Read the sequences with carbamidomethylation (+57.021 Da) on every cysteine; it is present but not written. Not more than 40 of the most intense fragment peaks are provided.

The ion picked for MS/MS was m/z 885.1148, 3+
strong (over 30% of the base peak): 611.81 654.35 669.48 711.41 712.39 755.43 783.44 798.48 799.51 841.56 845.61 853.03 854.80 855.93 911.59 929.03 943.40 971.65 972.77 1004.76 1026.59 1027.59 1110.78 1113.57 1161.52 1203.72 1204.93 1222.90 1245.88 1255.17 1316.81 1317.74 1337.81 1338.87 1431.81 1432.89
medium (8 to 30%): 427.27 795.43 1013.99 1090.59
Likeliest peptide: DLTVEAGSGLM[+15.9949]ILDPVDISGGYTSVK
Probability correct: 0.90
Close rivals: none found
Theoretical neutral mass: 2652.3204 Da
Matched intensity: 55%
Bonds covered: 12 of 25
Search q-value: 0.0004
Precursor neutral mass: 2652.323 Da
Annotated peaks: y6 (654.35), y13(2+) (669.48), y7 (711.41), b8-H2O (755.43), y8 (798.48), y8+i (799.51), y9 (911.59), y10 (1026.59), y10+i (1027.59), b11 (1090.59), b22(2+) (1110.78), b23(2+) (1161.52), b12 (1203.72), b24(2+) (1204.93), y12 (1222.90), b13 (1316.81), b13+i (1317.74), y13 (1337.81), y13+i (1338.87), b14 (1431.81)

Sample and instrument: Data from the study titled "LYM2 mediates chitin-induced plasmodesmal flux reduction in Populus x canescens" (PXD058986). The specimen is from Populus tremula x Populus alba. Conditions of this sample: strain: INRA 717-1B4; material: leaf; extract: chitin bead affinity pull-down, SDS-PAGE gel slice in-gel tryptic digest. enzyme=trypsin. The mass spectrometer used for acquisition was LTQ Orbitrap Velos. Fragment masses are of low resolution, good to about 0.5 m/z.